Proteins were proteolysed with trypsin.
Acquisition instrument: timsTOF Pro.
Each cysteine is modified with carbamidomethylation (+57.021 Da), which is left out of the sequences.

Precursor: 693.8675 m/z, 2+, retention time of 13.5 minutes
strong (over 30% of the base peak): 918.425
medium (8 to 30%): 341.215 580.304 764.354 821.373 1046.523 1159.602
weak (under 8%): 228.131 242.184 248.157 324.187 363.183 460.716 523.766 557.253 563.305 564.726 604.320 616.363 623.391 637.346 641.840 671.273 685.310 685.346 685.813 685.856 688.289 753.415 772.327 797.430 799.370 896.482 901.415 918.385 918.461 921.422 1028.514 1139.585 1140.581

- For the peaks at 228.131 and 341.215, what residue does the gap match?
  Observed 113.084, residue mass 113.084, matched to leucine or isoleucine (L/I).

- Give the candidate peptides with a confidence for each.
  NILKPGCLQDTK
Certainty: secure

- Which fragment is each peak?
  b2: 228.131
internal-LK: 242.184
y2: 248.157
b3-NH3: 324.187
b3: 341.215
y3: 363.183
y9++: 523.766
y10++: 580.304
y5: 604.320
internal-PGCLQD: 671.273
parent-NH3++: 685.346
y6: 764.354
y7: 821.373
y8: 918.425
y9-H2O: 1028.514
y9: 1046.523
b10: 1139.585
b10 iso1: 1140.581
y10: 1159.602

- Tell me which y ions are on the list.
  y2, y3, y5, y6, y7, y8, y9 and y10.

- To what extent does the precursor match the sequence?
  The calculated m/z equals 693.8741; accordingly, the error equals -9.5 ppm.

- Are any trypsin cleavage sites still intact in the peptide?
  Missed sites: 0.